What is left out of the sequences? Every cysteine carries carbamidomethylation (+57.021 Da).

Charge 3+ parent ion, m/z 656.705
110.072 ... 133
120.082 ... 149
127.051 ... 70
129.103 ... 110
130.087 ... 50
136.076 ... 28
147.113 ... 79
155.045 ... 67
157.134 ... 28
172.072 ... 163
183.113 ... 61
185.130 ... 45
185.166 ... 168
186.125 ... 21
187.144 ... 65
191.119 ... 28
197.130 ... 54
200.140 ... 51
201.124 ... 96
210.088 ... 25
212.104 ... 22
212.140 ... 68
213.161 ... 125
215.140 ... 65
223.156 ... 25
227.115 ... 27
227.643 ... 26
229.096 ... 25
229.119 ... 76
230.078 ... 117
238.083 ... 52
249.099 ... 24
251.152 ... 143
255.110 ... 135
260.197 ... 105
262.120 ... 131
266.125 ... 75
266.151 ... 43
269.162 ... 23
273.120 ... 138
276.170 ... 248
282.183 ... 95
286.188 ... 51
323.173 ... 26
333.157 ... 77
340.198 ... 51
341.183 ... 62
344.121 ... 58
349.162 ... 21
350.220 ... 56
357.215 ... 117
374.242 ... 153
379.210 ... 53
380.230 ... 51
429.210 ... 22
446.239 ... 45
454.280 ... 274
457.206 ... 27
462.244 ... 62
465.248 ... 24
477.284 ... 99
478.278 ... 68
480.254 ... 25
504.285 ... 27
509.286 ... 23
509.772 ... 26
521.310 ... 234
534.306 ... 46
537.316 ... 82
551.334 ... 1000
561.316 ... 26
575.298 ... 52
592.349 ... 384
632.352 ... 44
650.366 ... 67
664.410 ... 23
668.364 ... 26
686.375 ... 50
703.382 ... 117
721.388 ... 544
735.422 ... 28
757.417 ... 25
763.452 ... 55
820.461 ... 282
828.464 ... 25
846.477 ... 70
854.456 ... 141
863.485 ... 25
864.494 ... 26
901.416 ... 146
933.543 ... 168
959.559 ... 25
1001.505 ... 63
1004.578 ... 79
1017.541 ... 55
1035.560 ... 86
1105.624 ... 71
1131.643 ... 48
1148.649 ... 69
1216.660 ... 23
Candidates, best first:
1) GNTLVLHQTALVEAFNLK, probability 0.99
Modifications: none | Calculated monoisotopic mass: 1967.0840 Da | Intensity explained: 44% | Bond coverage: 13 of 17 | Residues the ladder does not order: G1-N2, L4-H7
Peak assignments:
721.388 → y6
592.349 → y5
820.461 → y7
521.310 → y4
933.543 → y8
172.072 → b2
374.242 → y3
120.082 → imm F
273.120 → b3
255.110 → b3-H2O
110.072 → imm H
357.215 → y3-NH3
703.382 → y6-H2O
129.103 → y1-H2O
260.197 → y2
1035.560 → b10
147.113 → y1
1004.578 → y9
333.157 → int. AFN
1105.624 → y10
1148.649 → b11
478.278 → int. VLHQ
155.045 → b2-NH3
350.220 → int. VLH
1017.541 → b10-H2O
379.210 → int. LHQ
130.087 → y1-NH3
446.239 → int. AFNL
735.422 → b7
504.285 → y4-NH3
864.494 → b8 13C
509.772 → b10-NH3 2+
863.485 → b8
509.286 → b10-H2O 2+
1216.660 → y11-NH3

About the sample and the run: The specimen is from Homo sapiens. Note that fragmentation was by HCD.